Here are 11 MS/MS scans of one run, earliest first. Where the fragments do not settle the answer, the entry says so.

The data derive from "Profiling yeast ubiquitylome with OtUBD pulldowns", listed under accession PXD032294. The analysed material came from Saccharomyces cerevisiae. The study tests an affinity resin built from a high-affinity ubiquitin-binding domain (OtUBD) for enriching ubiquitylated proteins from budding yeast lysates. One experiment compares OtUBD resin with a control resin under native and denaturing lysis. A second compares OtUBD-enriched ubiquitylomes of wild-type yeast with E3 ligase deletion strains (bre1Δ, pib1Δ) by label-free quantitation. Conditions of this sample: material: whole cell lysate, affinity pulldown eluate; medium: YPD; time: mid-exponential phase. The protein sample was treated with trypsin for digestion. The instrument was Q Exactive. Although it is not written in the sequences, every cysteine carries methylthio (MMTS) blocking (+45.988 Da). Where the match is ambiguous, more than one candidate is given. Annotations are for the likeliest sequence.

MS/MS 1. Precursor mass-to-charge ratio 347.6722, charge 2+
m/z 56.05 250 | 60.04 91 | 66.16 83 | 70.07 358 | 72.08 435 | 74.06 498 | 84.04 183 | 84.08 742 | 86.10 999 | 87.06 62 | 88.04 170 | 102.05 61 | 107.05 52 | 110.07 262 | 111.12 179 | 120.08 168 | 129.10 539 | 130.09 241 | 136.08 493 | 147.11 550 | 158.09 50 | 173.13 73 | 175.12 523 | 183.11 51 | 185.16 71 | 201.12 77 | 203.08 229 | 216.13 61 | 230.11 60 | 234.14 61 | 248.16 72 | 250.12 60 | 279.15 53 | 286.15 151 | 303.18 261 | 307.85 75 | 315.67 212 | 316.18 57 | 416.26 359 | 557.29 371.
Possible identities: no reliable match

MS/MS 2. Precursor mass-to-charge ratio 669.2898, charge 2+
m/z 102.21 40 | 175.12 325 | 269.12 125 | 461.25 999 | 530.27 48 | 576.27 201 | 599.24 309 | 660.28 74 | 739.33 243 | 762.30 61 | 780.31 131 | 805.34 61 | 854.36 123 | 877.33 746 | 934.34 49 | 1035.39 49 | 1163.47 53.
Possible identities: no confident match

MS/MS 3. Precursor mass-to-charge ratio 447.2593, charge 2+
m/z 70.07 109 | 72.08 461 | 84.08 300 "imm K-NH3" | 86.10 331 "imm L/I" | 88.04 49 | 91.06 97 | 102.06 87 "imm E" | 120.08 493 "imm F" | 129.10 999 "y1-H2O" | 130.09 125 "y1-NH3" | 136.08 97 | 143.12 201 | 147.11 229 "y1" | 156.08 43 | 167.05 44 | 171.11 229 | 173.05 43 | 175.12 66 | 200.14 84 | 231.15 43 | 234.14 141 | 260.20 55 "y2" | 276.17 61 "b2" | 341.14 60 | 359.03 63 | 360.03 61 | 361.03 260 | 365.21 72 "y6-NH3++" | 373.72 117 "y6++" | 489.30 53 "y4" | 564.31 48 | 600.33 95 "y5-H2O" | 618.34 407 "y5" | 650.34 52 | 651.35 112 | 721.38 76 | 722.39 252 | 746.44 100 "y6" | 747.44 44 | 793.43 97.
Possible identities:
1. FKEQTLK | 0.95

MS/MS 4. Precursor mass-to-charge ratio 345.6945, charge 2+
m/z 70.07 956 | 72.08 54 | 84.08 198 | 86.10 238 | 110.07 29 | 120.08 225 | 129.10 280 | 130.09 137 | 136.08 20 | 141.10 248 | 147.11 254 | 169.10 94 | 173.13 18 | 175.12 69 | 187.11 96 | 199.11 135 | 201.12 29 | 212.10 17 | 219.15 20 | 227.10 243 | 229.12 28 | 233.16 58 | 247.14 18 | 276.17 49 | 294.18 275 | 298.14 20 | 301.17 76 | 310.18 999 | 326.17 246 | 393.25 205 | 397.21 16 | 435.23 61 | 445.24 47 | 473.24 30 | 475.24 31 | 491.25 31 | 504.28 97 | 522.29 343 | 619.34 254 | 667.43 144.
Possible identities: unknown

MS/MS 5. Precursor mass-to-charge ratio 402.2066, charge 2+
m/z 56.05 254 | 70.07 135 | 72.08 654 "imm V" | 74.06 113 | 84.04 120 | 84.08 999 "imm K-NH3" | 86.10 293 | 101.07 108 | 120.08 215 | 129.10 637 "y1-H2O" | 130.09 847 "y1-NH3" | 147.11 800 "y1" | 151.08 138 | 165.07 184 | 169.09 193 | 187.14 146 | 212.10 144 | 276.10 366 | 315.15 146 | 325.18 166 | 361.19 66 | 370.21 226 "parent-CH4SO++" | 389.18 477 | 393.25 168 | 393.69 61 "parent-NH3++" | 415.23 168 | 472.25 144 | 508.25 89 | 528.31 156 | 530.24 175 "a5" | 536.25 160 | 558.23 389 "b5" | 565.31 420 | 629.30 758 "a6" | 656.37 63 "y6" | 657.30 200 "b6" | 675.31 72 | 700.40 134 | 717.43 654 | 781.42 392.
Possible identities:
1. M[Oxidation]HSVSVK | 0.35

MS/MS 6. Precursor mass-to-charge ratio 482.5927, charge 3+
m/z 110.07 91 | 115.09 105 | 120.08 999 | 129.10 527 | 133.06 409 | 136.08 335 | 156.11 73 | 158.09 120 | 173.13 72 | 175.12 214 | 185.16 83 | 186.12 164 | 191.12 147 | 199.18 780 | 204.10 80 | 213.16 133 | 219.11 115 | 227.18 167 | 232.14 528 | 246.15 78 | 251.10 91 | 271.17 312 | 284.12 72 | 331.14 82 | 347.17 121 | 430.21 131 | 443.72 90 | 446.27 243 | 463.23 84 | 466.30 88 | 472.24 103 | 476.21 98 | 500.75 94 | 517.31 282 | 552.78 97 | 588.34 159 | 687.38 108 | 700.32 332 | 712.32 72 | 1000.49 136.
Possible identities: unknown

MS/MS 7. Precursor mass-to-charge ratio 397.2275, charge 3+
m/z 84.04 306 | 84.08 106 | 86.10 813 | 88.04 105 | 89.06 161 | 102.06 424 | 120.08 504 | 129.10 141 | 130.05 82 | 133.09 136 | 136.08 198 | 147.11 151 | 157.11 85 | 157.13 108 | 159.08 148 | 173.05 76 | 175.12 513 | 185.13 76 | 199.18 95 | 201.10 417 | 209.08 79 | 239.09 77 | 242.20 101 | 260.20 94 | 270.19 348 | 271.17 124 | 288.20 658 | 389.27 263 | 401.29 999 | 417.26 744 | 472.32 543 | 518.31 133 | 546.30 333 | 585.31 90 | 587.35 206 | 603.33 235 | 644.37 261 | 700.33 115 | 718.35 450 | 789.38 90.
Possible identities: unknown

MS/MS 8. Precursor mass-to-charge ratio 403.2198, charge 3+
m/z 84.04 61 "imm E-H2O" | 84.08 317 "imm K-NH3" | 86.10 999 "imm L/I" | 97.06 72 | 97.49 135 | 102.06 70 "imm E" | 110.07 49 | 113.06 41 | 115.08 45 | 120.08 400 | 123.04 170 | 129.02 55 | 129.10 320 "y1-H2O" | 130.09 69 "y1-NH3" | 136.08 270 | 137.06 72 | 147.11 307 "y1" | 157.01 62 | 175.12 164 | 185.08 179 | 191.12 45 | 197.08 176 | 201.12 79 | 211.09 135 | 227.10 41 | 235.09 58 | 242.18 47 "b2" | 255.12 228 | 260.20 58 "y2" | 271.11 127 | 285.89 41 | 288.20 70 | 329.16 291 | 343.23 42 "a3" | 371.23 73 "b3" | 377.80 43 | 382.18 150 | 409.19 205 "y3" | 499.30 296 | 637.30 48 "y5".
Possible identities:
1. LKEISDICIK | 0.90

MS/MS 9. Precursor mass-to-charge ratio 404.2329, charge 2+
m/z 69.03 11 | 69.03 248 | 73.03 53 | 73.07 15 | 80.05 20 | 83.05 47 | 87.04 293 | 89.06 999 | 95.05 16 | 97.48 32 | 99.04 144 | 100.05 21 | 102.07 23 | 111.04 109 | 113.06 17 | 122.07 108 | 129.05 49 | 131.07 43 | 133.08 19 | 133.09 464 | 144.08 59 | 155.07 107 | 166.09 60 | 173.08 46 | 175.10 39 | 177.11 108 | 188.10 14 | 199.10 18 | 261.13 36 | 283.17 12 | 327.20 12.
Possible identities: none found

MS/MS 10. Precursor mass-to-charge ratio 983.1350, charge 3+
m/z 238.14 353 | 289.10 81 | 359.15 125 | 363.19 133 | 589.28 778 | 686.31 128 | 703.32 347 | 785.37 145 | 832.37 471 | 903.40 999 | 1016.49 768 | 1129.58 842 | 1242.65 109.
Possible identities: unidentified
A peptide near this m/z would explain some peaks: GVDKDGNVGNFNETEQILLAENPESEK, 3+, precursor 982.80. Ions: y3 363.19, y5 589.28, b7 686.31, y6 703.32, y7 832.37, y8 903.40, y9 1016.49, y10 1129.58

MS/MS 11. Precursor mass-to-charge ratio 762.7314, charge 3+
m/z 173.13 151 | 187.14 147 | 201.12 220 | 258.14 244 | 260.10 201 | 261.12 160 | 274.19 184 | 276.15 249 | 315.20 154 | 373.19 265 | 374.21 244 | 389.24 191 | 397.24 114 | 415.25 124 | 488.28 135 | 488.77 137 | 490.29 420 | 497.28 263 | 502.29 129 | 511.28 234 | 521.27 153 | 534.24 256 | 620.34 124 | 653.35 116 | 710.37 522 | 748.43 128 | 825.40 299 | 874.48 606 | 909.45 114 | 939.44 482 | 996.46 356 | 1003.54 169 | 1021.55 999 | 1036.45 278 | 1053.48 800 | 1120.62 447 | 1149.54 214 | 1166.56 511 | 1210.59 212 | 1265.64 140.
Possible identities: no reliable match